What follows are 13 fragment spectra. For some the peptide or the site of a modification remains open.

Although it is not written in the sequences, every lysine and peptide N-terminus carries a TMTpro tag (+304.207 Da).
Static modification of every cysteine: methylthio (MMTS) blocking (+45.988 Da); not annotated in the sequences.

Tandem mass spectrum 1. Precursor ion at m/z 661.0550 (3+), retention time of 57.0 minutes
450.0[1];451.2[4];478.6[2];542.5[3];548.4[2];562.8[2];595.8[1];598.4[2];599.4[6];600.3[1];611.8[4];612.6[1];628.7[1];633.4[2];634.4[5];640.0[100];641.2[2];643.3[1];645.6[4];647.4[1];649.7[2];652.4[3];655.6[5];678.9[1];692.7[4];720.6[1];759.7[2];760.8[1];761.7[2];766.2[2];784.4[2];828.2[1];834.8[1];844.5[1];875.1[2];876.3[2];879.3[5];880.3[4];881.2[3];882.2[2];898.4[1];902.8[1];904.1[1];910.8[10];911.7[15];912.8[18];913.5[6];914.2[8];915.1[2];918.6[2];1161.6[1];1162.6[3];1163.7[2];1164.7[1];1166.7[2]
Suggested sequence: AKFQNWM(ox)K
Probability correct: 55%
Measured neutral mass: 1980.143 Da
Ion assignments:
b5 2+: 599.4
b6 2+: 692.7
y1: 451.2
b4 2+: 542.5
b3 2+: 478.6

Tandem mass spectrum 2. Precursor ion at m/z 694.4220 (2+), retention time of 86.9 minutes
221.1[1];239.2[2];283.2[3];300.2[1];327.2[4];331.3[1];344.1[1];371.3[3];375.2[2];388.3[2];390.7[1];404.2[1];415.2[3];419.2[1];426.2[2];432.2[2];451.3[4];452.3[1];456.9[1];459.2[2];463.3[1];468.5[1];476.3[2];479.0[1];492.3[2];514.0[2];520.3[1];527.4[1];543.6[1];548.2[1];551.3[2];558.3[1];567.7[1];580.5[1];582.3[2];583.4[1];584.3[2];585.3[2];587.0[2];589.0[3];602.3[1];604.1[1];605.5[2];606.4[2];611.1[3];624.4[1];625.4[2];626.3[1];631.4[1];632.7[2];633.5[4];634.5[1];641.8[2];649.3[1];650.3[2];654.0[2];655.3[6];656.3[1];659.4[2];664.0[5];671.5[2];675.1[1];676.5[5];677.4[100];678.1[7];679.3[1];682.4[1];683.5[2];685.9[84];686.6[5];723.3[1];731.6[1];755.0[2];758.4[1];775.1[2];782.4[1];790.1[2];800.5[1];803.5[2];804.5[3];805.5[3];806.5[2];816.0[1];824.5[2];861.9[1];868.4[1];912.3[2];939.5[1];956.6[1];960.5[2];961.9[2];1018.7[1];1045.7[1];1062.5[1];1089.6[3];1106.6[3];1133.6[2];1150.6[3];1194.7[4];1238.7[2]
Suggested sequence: unknown
Measured neutral mass: 1386.829 Da

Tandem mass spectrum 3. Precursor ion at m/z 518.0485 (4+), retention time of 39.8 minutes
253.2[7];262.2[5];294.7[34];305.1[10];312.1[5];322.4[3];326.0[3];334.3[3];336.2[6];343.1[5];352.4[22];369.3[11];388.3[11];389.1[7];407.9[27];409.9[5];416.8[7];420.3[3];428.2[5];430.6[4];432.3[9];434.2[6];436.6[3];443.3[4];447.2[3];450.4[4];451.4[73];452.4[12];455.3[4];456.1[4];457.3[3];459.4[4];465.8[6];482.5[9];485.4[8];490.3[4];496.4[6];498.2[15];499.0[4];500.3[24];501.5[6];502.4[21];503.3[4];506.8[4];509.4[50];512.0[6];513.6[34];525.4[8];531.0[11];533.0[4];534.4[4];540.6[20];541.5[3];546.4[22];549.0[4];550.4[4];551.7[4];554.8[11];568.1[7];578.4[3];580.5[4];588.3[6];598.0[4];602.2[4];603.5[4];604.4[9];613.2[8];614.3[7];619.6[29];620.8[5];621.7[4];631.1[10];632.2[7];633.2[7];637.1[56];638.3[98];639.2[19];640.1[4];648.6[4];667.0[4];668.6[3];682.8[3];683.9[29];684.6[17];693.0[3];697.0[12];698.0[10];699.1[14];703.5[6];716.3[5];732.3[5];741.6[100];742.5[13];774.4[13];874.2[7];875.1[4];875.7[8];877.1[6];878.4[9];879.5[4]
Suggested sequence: KEELEEDHK
Probability correct: 90%
Elemental formula: C72[13C]21H152N16[15N]6O29; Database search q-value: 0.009; Measured neutral mass: 2068.165 Da
Ion assignments:
b7 2+: 741.6
y1: 451.4
y2 2+: 294.7
p-H2O 4+: 513.6
b5 2+: 619.6
b6 2+: 683.9
y3 2+: 352.4
b8 3+: 540.6
b3 2+: 498.2
y1 isotope: 452.4
b4 2+: 554.8
b1 2+: 369.3
y3: 703.5
y2: 588.3

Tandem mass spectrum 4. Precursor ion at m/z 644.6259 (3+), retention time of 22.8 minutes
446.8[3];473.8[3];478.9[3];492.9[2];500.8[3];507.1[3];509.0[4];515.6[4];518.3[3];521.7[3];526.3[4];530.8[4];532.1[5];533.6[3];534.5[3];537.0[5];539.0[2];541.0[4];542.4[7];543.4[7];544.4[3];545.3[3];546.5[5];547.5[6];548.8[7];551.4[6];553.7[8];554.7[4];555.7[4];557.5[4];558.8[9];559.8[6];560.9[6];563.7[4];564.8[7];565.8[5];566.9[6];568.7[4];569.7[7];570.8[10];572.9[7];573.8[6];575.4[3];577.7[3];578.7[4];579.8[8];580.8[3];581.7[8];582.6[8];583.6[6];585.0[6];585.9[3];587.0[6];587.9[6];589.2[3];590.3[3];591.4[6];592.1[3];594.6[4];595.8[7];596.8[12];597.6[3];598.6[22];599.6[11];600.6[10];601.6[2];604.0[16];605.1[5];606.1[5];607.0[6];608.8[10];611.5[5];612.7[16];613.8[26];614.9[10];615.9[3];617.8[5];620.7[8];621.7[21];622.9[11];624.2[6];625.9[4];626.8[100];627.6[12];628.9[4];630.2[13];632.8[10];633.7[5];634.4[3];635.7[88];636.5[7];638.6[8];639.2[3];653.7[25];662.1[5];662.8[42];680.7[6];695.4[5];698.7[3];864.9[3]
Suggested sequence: none found
Measured neutral mass: 1930.856 Da

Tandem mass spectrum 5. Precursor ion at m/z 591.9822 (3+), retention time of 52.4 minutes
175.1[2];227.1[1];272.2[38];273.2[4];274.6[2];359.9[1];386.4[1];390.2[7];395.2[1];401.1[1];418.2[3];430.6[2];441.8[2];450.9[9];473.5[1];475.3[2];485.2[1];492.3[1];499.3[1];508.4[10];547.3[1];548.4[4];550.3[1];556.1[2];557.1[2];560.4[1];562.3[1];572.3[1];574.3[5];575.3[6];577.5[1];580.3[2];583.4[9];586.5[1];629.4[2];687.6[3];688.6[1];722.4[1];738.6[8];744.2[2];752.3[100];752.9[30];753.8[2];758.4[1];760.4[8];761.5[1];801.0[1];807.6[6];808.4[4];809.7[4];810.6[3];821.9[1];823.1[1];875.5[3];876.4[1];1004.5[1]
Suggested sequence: LSPREEEELDPR
Probability correct: 35%
Measured neutral mass: 1772.925 Da
Ion assignments:
b10 2+: 752.3
y2: 272.2
y8 2+ or b6 2+: 508.4
a1: 390.2
a3: 574.3
b1: 418.2

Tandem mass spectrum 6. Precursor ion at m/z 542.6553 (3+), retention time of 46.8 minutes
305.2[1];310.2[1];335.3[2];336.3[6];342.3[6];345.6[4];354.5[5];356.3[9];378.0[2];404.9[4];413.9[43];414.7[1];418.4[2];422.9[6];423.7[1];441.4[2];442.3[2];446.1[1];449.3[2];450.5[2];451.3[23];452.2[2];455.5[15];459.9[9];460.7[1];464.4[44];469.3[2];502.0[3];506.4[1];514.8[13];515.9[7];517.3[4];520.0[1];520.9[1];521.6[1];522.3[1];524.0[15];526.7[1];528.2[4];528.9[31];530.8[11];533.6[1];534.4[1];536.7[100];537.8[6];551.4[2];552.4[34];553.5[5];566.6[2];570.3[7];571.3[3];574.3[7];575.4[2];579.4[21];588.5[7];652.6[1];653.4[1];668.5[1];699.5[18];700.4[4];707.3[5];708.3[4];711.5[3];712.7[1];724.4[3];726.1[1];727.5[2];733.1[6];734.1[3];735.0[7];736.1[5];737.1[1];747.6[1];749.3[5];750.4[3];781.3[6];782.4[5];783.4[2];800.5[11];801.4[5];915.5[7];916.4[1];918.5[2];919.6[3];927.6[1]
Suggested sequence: unknown
Measured neutral mass: 1624.944 Da

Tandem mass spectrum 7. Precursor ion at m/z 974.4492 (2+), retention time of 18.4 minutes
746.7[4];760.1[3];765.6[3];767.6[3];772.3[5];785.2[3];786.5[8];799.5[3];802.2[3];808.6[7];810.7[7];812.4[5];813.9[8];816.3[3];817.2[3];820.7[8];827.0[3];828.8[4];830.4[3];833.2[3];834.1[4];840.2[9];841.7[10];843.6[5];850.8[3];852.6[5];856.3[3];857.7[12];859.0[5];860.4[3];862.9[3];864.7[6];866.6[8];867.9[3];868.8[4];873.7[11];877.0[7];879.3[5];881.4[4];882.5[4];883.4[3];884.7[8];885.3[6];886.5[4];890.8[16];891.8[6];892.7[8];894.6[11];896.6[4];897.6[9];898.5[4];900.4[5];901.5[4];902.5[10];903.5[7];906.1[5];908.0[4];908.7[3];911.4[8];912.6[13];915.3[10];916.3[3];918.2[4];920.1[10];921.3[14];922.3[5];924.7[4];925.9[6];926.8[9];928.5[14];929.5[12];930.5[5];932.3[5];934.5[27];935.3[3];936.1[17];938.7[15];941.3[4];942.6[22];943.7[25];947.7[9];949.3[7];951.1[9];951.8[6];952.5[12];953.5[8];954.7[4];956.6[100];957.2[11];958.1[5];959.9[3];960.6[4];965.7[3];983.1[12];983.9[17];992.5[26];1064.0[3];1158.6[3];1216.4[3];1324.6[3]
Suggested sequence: no reliable match
Measured neutral mass: 1946.884 Da

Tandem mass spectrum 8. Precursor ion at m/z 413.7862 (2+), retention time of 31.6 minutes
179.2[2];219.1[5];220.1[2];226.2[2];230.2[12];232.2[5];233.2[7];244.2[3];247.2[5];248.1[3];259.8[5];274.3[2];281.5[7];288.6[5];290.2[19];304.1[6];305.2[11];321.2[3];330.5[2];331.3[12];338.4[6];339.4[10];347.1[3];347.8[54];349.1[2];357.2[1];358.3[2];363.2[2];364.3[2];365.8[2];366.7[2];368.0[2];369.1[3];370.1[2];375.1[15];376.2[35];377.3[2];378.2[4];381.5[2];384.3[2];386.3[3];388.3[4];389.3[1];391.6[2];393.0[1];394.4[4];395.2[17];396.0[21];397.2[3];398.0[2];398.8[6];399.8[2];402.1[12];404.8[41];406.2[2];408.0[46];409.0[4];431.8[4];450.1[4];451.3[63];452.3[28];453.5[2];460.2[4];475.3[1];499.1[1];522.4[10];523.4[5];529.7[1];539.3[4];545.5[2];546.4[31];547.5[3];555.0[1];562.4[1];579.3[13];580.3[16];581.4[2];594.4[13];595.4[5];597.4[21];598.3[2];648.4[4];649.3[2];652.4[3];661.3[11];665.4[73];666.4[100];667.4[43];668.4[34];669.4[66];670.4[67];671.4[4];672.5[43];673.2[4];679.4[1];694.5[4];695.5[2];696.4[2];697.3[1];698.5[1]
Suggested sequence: no peptide assigned
Measured neutral mass: 825.558 Da

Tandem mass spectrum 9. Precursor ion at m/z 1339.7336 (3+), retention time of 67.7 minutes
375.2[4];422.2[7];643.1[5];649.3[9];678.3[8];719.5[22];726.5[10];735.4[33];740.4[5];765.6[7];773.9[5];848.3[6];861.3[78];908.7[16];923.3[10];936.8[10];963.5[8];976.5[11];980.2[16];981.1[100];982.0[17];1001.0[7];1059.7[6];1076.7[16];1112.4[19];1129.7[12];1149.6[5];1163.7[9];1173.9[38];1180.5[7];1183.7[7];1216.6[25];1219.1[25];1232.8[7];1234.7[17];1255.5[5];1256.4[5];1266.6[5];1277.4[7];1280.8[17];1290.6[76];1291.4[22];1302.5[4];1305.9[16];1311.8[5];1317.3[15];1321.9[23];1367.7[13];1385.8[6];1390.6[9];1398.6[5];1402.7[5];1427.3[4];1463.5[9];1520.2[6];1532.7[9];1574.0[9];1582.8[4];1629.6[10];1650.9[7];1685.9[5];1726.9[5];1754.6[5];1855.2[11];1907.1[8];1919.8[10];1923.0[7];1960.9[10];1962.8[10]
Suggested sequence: no peptide assigned
Measured neutral mass: 4016.179 Da

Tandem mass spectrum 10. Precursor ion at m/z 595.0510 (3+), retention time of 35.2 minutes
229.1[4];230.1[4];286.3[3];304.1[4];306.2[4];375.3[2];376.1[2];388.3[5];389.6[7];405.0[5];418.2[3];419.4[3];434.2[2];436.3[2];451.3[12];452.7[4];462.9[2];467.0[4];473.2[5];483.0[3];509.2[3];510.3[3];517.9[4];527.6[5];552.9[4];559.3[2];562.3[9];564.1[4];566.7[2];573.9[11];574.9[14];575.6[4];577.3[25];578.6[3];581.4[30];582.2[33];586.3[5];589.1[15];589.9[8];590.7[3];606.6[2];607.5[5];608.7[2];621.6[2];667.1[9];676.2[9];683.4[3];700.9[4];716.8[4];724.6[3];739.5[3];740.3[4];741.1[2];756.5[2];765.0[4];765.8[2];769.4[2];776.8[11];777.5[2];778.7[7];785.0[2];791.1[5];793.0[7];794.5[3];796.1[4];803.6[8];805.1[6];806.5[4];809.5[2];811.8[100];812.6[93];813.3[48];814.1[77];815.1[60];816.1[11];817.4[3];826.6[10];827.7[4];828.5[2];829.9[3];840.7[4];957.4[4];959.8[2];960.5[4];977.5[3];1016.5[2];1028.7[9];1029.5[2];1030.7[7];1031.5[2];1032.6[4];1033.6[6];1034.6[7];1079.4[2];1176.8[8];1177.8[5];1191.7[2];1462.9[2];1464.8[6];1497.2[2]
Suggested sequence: none found
Measured neutral mass: 1782.131 Da

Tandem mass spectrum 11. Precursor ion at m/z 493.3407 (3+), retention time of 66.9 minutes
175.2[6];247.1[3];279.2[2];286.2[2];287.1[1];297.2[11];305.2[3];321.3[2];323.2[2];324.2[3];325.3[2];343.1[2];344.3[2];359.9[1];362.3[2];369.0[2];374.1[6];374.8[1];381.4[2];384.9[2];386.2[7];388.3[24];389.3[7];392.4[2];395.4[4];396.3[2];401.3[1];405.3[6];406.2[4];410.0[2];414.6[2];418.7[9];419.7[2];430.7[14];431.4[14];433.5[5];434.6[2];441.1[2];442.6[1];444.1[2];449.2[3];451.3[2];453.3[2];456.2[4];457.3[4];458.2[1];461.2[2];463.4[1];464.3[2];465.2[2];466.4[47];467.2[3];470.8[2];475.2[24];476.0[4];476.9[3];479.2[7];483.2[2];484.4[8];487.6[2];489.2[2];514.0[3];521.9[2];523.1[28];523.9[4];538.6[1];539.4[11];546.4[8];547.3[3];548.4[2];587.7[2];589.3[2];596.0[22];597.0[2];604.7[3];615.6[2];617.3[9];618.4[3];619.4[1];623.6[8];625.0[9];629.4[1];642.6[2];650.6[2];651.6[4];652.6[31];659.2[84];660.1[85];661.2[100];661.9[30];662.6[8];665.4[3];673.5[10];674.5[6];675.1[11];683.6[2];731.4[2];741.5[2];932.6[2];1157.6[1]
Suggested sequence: IQLKVLR
Probability correct: 30%
Measured neutral mass: 1477.000 Da
Ion assignments:
b3: 659.2
y5 2+: 466.4
b6 2+: 652.6
b5 2+: 596.0
y1: 175.2

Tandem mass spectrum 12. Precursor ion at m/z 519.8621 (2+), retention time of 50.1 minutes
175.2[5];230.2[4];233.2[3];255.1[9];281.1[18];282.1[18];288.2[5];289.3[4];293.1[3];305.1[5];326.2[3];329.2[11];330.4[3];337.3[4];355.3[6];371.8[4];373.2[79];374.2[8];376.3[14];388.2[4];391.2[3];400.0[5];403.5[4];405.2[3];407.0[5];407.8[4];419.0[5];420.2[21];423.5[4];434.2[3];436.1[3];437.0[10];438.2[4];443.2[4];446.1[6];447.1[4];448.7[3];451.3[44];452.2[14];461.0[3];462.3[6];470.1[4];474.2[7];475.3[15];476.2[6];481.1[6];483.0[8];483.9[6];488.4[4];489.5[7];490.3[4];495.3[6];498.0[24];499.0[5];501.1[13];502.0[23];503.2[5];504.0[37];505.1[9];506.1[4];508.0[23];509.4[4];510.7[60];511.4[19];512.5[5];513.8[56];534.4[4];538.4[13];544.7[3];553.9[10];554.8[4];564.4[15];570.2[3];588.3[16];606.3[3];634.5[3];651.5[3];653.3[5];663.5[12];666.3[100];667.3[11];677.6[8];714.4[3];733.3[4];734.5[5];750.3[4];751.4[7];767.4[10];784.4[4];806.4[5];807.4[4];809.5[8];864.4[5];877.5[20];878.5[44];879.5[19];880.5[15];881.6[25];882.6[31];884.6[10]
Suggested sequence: unassigned
Measured neutral mass: 1037.710 Da

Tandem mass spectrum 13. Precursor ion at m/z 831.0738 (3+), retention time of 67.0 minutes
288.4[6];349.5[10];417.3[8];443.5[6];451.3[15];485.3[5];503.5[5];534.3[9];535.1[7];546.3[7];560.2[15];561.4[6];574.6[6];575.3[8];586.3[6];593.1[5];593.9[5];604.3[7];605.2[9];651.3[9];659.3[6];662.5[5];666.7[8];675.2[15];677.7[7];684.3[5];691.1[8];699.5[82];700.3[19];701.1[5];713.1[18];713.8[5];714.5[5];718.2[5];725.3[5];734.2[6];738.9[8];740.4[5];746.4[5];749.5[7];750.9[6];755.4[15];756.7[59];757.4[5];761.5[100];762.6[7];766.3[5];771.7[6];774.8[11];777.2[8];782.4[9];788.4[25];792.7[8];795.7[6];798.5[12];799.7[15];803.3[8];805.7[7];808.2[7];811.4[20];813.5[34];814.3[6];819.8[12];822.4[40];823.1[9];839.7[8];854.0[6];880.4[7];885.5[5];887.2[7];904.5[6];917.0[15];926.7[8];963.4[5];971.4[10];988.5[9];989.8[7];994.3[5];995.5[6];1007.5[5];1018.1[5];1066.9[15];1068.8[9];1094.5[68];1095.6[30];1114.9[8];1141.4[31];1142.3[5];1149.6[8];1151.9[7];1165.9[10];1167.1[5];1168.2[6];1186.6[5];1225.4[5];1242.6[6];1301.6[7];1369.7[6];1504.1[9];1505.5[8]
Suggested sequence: unknown
Measured neutral mass: 2490.200 Da

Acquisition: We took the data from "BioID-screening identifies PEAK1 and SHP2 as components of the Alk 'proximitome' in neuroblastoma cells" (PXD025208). Sample: Homo sapiens. Streptavidin pull-down of biotinylated proteins, on-bead LysC/trypsin digestion, TMTpro 16-plex labelling, high-pH reversed-phase fractionation into 5 fractions; nanoLC C18 on Orbitrap Fusion Lumos, SPS-MS3 reporter quantitation. The sample: strain: neuroblastoma cell line expressing inducible ALK-BirA*; material: cells; extract: streptavidin pull-down of biotinylated proteins. For digestion, trypsin was used. Fragmentation by CID; spectra measured on Orbitrap Fusion Lumos. Fragments were measured at unit resolution, so match them within 0.5 m/z.